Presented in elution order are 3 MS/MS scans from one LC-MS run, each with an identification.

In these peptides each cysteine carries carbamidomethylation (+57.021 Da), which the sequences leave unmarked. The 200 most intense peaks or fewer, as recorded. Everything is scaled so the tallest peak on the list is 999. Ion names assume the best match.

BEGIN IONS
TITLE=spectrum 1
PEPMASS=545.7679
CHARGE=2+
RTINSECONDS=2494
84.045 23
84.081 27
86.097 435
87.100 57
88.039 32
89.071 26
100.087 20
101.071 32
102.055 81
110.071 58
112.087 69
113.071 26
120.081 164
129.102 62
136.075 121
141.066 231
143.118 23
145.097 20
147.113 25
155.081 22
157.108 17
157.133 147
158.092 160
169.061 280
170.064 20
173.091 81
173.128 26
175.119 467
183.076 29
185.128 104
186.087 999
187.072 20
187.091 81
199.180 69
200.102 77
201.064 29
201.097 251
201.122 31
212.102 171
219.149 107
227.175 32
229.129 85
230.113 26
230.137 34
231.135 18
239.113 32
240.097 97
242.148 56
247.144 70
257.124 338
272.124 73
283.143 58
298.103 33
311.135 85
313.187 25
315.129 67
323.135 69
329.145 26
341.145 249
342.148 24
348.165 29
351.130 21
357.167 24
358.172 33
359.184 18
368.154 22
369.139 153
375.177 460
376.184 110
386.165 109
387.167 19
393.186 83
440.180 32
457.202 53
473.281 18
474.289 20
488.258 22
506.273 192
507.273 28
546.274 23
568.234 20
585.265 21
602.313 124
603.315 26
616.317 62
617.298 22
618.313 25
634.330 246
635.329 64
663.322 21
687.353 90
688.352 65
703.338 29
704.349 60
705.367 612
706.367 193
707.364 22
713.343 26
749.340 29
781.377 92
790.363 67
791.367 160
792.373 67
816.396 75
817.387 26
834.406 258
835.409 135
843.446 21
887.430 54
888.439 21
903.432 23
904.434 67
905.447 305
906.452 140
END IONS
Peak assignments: y1 = 175.119; y2 = 393.186; y3 = 506.273; y4 = 634.330; y5 = 705.367; y6 = 834.406; y7 = 905.447; b2 = 186.087; b3 = 257.124; b4 = 386.165; b5 = 457.202; b6 = 585.265; y1-H2O = 157.108; y2-H2O = 375.177; y3-H2O = 488.258; y4-H2O = 616.317; y4-NH3 = 617.298; y6-H2O = 816.396; y6-NH3 = 817.387; y7-H2O = 887.430; b2-NH3 = 169.061; b3-H2O = 239.113; b3-NH3 = 240.097; b4-H2O = 368.154; b4-NH3 = 369.139; b5-NH3 = 440.180; b6-NH3 = 568.234; a2 = 158.092; a3 = 229.129; a4 = 358.172; internal AQ = 200.102; internal QL = 242.148; internal AEA = 272.124; internal EAQ-H2O = 311.135; internal AQL = 313.187; internal NAE = 315.129; internal EAQ = 329.145; immonium E-H2O = 84.045; immonium L/I = 86.097; immonium Q = 101.071; immonium E = 102.055; immonium R-NH3 = 112.087; immonium L/I isotope = 87.100; b2-NH3 isotope = 170.064; b2 isotope = 187.091; y2-H2O isotope = 376.184; b4 isotope = 387.167; y3 isotope = 507.273; y4 isotope = 635.329; y5 isotope = 706.367; y5 2nd isotope = 707.364; y6 isotope = 835.409; y7-H2O isotope = 888.439; y7 isotope = 906.452
Match: ANAEAQLW(diox)R (prob. 90%)

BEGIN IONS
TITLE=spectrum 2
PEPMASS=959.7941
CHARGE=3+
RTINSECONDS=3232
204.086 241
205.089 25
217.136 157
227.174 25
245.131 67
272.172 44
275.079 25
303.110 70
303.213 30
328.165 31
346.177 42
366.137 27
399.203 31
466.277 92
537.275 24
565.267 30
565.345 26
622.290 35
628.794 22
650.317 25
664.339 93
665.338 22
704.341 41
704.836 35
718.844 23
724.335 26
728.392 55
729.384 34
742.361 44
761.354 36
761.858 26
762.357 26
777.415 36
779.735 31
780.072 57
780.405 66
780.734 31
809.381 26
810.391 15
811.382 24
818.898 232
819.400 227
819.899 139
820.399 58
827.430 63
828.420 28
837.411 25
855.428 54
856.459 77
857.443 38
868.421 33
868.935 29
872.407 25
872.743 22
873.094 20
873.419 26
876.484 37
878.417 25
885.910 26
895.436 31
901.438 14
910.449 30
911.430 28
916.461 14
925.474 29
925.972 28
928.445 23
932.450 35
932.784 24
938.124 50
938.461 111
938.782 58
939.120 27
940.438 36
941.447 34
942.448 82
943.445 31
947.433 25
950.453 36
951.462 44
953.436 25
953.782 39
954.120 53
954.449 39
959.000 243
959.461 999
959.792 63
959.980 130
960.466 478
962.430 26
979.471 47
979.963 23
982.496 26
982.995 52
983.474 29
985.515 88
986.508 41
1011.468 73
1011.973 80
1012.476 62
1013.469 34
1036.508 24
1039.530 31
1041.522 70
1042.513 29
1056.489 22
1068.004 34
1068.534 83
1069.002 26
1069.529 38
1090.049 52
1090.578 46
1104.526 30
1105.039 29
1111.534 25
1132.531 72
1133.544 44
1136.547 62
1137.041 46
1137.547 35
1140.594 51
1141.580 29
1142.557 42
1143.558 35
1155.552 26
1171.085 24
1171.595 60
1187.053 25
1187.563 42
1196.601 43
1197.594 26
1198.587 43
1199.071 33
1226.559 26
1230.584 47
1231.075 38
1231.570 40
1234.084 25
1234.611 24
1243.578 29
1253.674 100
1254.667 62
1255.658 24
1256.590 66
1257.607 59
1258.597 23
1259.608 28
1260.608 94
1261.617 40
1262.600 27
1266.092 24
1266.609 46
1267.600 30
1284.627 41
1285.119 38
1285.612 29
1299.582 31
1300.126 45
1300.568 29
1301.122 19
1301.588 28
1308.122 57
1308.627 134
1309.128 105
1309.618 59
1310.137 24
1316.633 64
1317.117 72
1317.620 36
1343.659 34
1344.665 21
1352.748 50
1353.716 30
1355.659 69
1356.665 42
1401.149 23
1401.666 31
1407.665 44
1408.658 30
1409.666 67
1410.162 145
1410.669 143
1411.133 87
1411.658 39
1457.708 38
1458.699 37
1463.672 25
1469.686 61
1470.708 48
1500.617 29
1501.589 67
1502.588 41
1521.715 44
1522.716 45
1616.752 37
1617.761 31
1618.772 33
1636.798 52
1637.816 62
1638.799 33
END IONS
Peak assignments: y2 = 303.213; y3 = 466.277; y4 = 565.345; y6 = 856.459; y7 = 985.515; y8 = 1132.531; y9 = 1260.608; y10 = 1407.665; y10^2+ = 704.341; y11 = 1521.715; y11^2+ = 761.354; y14^2+ = 932.450; y16^2+ = 1011.468; y17^2+ = 1068.004; y18^2+ = 1136.547; y19^2+ = 1187.053; y20^2+ = 1230.584; y21^2+ = 1266.092; y22^2+ = 1316.633; b2 = 245.131; b3 = 346.177; b7 = 742.361; b8 = 855.428; b11 = 1142.557; b12 = 1256.590; b12^2+ = 628.794; b13 = 1355.659; b14 = 1469.686; b15 = 1616.752; y9-CH4SO = 1196.601; y9-NH3 = 1243.578; y9-NH3^2+ = 622.290; y11-CH4SO = 1457.708; y16-CH4SO^2+ = 979.471; y20-CH4SO^2+ = 1198.587; y22-CH4SO^2+ = 1284.627; y22-NH3^2+ = 1308.122; b3-H2O = 328.165; b4-H2O = 399.203; b7-H2O = 724.335; b8-H2O = 837.411; a2 = 217.136; precursor-CH4SO^3+ = 938.124; precursor^3+ = 959.461; y10^2+ isotope = 704.836; y11^2+ isotope = 761.858; y11^2+ 2nd isotope = 762.357; precursor-CH4SO^3+ isotope = 938.461; precursor^3+ isotope = 959.792; y16^2+ isotope = 1011.973; y16^2+ 2nd isotope = 1012.476; y8 isotope = 1133.544; y18^2+ isotope = 1137.041; y18^2+ 2nd isotope = 1137.547; b11 isotope = 1143.558; y19^2+ isotope = 1187.563; y20^2+ isotope = 1231.075; y20^2+ 2nd isotope = 1231.570; y9 isotope = 1261.617; y22-CH4SO^2+ isotope = 1285.119; y22-CH4SO^2+ 2nd isotope = 1285.612; y22-NH3^2+ isotope = 1308.627; y22-NH3^2+ 2nd isotope = 1309.128; b13 isotope = 1356.665; y10 isotope = 1408.658; y11-CH4SO isotope = 1458.699; y11 isotope = 1522.716; b15 isotope = 1617.761; b15 2nd isotope = 1618.772
Match: MLTASTHLGTENVNFQM(ox)EQYVYKR as its M+1 isotope (prob. 99%)
Protein: Small ribosomal subunit protein uS2 (100116902, A0A7M7H7K0)
Residues: 18-41

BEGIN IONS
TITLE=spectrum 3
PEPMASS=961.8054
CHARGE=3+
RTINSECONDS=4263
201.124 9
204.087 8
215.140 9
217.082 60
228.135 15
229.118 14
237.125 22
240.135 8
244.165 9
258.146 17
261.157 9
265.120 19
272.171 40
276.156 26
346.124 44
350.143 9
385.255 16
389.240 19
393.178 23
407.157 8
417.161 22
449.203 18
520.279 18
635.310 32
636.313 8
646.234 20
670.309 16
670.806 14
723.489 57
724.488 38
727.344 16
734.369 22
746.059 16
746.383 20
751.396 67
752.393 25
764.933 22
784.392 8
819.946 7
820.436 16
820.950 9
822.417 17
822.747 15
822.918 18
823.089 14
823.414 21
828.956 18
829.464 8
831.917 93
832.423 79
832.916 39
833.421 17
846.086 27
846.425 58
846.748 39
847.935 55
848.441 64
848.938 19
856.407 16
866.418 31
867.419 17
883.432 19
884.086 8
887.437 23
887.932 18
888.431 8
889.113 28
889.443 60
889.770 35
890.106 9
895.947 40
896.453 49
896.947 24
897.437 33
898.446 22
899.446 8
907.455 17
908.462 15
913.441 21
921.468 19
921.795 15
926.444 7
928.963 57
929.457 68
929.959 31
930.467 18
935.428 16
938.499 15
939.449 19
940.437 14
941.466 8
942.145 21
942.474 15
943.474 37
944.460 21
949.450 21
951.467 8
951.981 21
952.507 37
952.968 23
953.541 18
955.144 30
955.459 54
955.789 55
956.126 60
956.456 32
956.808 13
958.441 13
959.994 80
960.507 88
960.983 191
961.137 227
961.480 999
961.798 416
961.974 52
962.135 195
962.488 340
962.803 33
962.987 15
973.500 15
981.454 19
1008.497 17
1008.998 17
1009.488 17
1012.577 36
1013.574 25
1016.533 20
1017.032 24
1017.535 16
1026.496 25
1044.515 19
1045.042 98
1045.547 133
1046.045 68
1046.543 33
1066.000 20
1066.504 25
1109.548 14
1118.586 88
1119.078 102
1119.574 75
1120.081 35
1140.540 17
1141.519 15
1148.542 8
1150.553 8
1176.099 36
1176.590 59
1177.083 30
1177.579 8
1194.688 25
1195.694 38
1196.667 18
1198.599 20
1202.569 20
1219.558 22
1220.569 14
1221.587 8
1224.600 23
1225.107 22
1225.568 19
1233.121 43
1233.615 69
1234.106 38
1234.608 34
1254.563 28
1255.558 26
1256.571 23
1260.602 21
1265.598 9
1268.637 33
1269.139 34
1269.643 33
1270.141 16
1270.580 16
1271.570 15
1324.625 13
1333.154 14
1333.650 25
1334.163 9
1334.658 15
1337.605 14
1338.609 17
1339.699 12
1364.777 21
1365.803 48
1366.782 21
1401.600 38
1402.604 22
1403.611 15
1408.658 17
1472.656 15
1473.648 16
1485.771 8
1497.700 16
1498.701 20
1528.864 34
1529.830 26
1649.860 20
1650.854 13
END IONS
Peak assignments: y6 = 751.396; y7 = 866.418; y8 = 981.454; y11^2+ = 670.309; y14^2+ = 831.917; y15^2+ = 895.947; y16^2+ = 959.994; y17^2+ = 1016.533; y18^2+ = 1045.042; y19^2+ = 1118.586; y20^2+ = 1176.099; y21^2+ = 1233.121; y22^2+ = 1268.637; y22^3+ = 846.086; y23^2+ = 1333.154; y23^3+ = 889.113; b2 = 217.082; b3 = 346.124; b4 = 417.161; b6 = 646.234; b11 = 1219.558; b18^2+ = 1008.497; b19^2+ = 1066.000; y6-NH3 = 734.369; y15-NH3^2+ = 887.437; y16-NH3^2+ = 951.467; y21-NH3^2+ = 1224.600; y23-NH3^2+ = 1324.625; precursor-H2O^3+ = 955.144; precursor-NH3^3+ = 955.459; precursor^3+ = 961.137; y11^2+ isotope = 670.806; y6 isotope = 752.393; y14^2+ isotope = 832.423; y22^3+ isotope = 846.425; y7 isotope = 867.419; y15-NH3^2+ isotope = 887.932; y15-NH3^2+ 2nd isotope = 888.431; y23^3+ isotope = 889.443; y15^2+ isotope = 896.453; y15^2+ 2nd isotope = 896.947; precursor-NH3^3+ isotope = 955.789; precursor-NH3^3+ 2nd isotope = 956.126; precursor-NH3^3+ 3rd isotope = 956.456; precursor^3+ isotope = 961.480; b18^2+ isotope = 1008.998; y17^2+ isotope = 1017.032; y17^2+ 2nd isotope = 1017.535; y18^2+ isotope = 1045.547; y18^2+ 2nd isotope = 1046.045; y18^2+ 3rd isotope = 1046.543; b19^2+ isotope = 1066.504; y19^2+ isotope = 1119.078; y19^2+ 2nd isotope = 1119.574; y19^2+ 3rd isotope = 1120.081; b11 isotope = 1220.569; y21-NH3^2+ isotope = 1225.107; y21^2+ isotope = 1233.615; y21^2+ 2nd isotope = 1234.106; y21^2+ 3rd isotope = 1234.608; y22^2+ isotope = 1269.139; y22^2+ 2nd isotope = 1269.643; y22^2+ 3rd isotope = 1270.141; y23^2+ isotope = 1333.650
Match: SEEANDFGIKQPIISRDDDMFGLQR as its M+2 isotope (prob. 99%)

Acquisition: The sample derives from Nasonia vitripennis. The protease here was trypsin. Spectra were acquired on Q Exactive HF.